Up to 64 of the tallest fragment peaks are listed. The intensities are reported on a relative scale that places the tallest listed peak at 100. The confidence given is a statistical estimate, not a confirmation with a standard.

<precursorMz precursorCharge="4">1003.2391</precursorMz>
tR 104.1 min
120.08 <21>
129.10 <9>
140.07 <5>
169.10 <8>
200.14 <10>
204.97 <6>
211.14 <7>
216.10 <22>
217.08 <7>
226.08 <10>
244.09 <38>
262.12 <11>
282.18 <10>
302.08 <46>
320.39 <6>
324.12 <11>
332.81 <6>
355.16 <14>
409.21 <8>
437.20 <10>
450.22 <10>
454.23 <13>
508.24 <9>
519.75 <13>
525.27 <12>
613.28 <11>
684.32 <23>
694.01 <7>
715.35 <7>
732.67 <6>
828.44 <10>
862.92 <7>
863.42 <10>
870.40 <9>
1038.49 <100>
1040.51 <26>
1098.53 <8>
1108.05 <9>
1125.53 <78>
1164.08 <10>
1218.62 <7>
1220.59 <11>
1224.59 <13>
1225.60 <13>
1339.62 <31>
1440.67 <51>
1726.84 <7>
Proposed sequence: QDPLAPQAVFHSHSNIPEQVFNITDVSPAWAYSSEK
Certainty: 90%
Modified residues: none
Backbone bonds with an ion: 13 of 35
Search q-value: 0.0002
Observed mass: 4008.927 Da
Order not fixed by the main ion series: Q1-D2, P3-L4, P6-V20, F21-I23, P28-A29, S33-K36
Fragment matches: 120.08 is immonium F | 129.10 is y1-H2O | 169.10 is AP internal | 211.14 is PL internal | 216.10 is a2 | 217.08 is TD internal | 226.08 is b2-H2O | 244.09 is b2 | 262.12 is FN internal | 282.18 is PLA internal | 324.12 is b3-NH3 | 355.16 is PEQ internal | 437.20 is b4-NH3 | 450.22 is y4 | 454.23 is b4 | 508.24 is b5-NH3 | 519.75 is y9 2+ | 525.27 is b5 | 613.28 is y5 | 684.32 is y6 | 862.92 is b16-H2O 2+ | 863.42 is b16-NH3 2+ | 870.40 is y7 | 1038.49 is y9 | 1040.51 is b19-NH3 2+ | 1098.53 is b20 2+ | 1125.53 is y10 | 1220.59 is b22-NH3 2+ | 1224.59 is y11 | 1225.60 is y11 isotope | 1339.62 is y12 | 1440.67 is y13

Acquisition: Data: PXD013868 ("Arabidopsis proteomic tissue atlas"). Biological source: Arabidopsis thaliana. Recorded for this sample: strain: Columbia-0; genotype: wild type. Proteins were proteolysed with trypsin. Instrument and fragmentation method: Q Exactive HF, HCD.